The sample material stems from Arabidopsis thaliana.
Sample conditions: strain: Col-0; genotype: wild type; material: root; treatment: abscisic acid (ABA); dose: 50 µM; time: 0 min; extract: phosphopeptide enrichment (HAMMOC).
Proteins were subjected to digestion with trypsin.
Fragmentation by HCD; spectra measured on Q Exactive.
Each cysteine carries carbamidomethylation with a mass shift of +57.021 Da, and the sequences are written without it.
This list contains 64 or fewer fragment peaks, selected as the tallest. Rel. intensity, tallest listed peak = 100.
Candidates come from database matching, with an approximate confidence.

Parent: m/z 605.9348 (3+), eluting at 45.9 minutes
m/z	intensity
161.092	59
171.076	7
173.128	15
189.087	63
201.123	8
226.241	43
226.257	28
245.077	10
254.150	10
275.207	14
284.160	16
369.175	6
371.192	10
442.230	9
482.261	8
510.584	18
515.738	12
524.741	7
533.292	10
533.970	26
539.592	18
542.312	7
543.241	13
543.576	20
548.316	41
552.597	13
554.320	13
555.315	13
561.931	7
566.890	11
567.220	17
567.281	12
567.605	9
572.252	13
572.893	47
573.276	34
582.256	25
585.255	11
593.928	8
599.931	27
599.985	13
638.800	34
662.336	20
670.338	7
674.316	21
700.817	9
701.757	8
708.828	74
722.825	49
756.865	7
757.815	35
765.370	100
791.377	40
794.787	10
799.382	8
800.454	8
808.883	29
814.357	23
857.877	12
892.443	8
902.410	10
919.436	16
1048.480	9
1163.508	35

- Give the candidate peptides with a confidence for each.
  TSLS[+79.9663]AIDEQEEEEKK
Estimated probability: 0.99

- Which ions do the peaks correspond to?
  {"161.092": "a2", "171.076": "b2-H2O", "173.128": "internal SL-CO", "189.087": "b2", "201.123": "internal SL", "245.077": "internal DE", "275.207": "y2", "284.160": "b3-H2O", "371.192": "b4-H3PO4", "442.230": "b5-H3PO4", "515.738": "y8-H2O++", "524.741": "y8++", "533.292": "y4", "543.241": "y13+++", "543.576": "y13+++ isotope", "555.315": "b6-H3PO4", "572.252": "y14+++", "573.276": "precursor-H3PO4+++", "582.256": "y9++", "599.931": "precursor-H2O+++", "638.800": "y10++", "662.336": "y5", "670.338": "b7-H3PO4", "674.316": "y11++", "708.828": "y12-H3PO4++", "757.815": "y12++", "765.370": "y13-H3PO4++", "791.377": "y6", "799.382": "b8-H3PO4", "808.883": "y14-H3PO4++", "814.357": "y13++", "857.877": "y14++", "902.410": "y7-NH3", "919.436": "y7", "1048.480": "y8", "1163.508": "y9"}